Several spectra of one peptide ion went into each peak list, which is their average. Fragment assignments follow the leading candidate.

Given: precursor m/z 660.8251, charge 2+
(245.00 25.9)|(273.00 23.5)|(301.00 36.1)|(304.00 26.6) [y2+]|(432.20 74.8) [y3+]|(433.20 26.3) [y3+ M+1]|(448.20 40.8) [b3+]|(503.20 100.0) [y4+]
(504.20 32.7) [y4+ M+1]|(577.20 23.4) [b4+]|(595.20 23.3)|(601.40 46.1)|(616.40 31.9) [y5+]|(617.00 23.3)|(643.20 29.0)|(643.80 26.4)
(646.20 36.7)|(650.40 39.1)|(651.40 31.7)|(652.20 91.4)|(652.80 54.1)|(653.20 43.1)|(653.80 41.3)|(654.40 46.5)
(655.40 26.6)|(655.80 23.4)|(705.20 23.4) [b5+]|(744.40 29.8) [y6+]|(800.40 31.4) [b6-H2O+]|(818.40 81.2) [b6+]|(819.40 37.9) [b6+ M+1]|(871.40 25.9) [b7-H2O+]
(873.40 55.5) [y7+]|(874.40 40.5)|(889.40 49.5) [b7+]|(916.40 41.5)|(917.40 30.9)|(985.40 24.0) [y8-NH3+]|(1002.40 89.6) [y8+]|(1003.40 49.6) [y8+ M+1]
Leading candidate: [Acetyl]-YLEEQIAQER - secure, 99%
Modified residues: acetylation on the N-terminus | Theoretical neutral mass: 1319.6357 Da | Matched intensity: 52% | Bonds covered: 7 of 9 | Stretches of unproven order: Y1-L2, E9-R10

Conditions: The sample was sourced from Danio rerio. Method used for fragmentation: CID. Expect fragment mass errors of up to 0.5 m/z.